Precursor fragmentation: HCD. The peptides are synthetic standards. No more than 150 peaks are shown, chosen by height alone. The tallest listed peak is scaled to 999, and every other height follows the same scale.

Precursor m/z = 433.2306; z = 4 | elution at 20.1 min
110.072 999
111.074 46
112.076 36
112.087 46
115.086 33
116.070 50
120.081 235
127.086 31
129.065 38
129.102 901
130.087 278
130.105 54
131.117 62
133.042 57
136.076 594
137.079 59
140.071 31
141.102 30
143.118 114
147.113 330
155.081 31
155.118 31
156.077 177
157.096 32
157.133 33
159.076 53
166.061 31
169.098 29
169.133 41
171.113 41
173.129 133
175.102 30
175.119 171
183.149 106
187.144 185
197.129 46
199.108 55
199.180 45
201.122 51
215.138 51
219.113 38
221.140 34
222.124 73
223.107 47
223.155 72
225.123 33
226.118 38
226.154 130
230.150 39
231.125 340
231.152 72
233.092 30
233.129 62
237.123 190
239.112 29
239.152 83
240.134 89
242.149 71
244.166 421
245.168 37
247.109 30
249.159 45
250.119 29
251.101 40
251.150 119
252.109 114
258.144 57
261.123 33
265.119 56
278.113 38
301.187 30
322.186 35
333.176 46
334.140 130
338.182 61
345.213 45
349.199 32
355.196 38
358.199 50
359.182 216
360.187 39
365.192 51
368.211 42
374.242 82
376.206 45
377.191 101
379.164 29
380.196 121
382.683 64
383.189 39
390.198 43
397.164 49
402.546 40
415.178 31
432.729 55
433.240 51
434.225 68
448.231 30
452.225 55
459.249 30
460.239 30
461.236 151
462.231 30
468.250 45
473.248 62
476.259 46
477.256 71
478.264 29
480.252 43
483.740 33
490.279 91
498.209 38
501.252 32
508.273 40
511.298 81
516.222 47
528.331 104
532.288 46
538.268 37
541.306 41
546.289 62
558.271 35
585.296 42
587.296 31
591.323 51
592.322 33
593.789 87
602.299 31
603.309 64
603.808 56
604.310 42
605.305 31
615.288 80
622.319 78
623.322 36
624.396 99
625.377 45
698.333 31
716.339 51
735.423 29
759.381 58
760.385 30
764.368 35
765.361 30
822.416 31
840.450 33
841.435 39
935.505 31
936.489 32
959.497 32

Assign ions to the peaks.
147.113 [y1 +K], 244.166 [y2 +P], 345.213 [y3 +T], 508.273 [y4 +Y], 622.319 [y5 +N], 759.381 [y6 +H], 380.196 [y6(2+)], 959.497 [y8 +SI], 480.252 [y8(2+)], 129.102 [y1-H2O], 130.087 [y1-NH3], 226.154 [y2-H2O], 239.152 [b2-H2O], 240.134 [b2-NH3], 120.081 [b2-H2O(2+)], 376.206 [b3-H2O], 377.191 [b3-NH3], 490.279 [b4-NH3], 591.323 [b5-NH3], 546.289 [b9-NH3(2+)], 603.309 [b10-NH3(2+)], 338.182 [internal SIH], 365.192 [internal IHN], 379.164 [internal NYT], 452.225 [internal SIHN], 516.222 [internal HNYT], 110.072 [immonium H], 136.076 [immonium Y], 111.074 [immonium H isotope], 130.105 [y1-H2O isotope], 137.079 [immonium Y isotope], 245.168 [y2 isotope], 592.322 [b5-NH3 isotope], 603.808 [b10-NH3(2+) isotope], 604.310 [b10-NH3(2+) 2nd isotope], 623.322 [y5 isotope], 760.385 [y6 isotope]

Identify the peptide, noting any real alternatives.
{"QKHITYSIHNYTPK": "99%"}

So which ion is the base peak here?
What appears at m/z 110.072 is immonium H, namely the immonium ion of histidine.